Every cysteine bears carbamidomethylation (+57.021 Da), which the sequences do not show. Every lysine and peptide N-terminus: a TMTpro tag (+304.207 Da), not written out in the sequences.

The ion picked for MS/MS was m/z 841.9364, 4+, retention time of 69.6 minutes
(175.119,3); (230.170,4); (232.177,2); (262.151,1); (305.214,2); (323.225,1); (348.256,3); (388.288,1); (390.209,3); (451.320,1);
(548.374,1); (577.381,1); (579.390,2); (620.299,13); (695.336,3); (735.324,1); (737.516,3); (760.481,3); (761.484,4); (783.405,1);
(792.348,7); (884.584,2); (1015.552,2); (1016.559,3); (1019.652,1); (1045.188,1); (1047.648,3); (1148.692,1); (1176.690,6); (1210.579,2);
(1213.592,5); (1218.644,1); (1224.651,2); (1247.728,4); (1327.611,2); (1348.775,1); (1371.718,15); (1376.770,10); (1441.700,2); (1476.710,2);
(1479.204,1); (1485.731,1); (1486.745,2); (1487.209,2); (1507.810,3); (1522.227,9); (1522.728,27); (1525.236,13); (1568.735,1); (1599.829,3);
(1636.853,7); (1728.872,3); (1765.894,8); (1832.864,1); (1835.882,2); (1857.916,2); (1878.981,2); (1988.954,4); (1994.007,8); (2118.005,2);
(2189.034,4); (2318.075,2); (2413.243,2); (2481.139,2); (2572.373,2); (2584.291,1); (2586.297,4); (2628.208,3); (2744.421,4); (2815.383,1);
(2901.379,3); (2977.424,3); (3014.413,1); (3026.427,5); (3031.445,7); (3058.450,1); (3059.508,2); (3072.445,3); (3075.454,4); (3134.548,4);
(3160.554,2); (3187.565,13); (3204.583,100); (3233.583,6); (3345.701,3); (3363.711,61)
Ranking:
* KFYEAEMEELDFKGDTEQSR | 99%
Modifications: only the fixed ones
Theoretical neutral mass: 3363.7115 Da
Cleavages seen: 18 of 19
Protein's organism: Rattus norvegicus
Measured neutral mass: 3363.716 Da
Stretches of unproven order: T16-E17
Explained peaks: 175.119 y_1; 262.151 y_2; 390.209 y_3; 620.299 y_5; 735.324 y_6; 792.348 y_7; 1224.651 y_8; 1371.718 y_9; 1486.745 y_10; 1599.829 y_11; 1728.872 y_12; 1857.916 y_13; 1988.954 y_14; 2118.005 y_15; 2189.034 y_16; 2318.075 y_17; 2481.139 y_18; 2628.208 y_19; 737.516 b_1; 884.584 b_2; 1047.648 b_3; 1176.690 b_4; 1247.728 b_5; 1376.770 b_6; 1507.810 b_7; 1636.853 b_8; 1765.894 b_9; 1878.981 b_10; 1994.007 b_11; 1019.652 a_3; 1148.692 a_4; 1348.775 a_6; 305.214 intact tag

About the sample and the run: The origin of the sample is Rattus norvegicus. Conditions of this sample: material: hippocampus; time: aged (70 weeks old at start); tmt mix: ethanol gavage and water gavage rats; fraction: 23. The peptides come from proteins digested with trypsin. The measurements were made on Q Exactive HF.